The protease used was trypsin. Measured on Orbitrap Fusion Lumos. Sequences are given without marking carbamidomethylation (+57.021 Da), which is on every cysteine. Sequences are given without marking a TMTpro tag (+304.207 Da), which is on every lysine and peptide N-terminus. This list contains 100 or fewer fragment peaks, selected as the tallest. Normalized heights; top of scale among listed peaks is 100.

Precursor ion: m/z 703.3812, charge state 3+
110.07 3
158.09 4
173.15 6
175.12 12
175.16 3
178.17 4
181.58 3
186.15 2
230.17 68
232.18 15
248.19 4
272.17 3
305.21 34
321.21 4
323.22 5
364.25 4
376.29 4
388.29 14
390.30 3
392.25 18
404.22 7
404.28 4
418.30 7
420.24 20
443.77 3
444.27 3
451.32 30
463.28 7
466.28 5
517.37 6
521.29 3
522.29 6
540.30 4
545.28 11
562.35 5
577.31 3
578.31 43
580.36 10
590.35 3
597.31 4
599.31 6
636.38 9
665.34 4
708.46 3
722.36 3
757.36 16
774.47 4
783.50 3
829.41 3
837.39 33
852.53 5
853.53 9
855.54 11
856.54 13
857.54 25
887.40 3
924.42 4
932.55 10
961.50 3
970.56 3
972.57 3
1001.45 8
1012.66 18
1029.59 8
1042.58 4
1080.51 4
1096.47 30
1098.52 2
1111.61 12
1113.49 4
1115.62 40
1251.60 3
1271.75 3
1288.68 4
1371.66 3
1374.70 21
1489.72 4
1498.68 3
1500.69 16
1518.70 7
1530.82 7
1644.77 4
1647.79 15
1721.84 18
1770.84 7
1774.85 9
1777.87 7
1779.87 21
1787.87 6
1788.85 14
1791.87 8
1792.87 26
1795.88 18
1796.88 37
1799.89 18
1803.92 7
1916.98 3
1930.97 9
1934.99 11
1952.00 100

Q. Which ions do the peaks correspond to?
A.
305.21 → intact tag
364.25 → a1+
392.25 → b1+
451.32 → y1+
463.28 → b2+
562.35 → y2-H2O+
578.31 → b3+
580.36 → y2+
636.38 → y6++
665.34 → b4+
722.36 → b5+
829.41 → b11++
837.39 → b6+
924.42 → b7+
1012.66 → y3+
1096.47 → b9+
1271.75 → y6+
1530.82 → y9+

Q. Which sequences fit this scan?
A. SADSGDSGDKEK (prob. 99%)

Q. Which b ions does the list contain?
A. b1, b2, b3, b4, b5, b6, b7, b9 and b11.

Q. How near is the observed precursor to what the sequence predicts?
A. By calculation the m/z is 703.3811, which means an error of +0.1 ppm.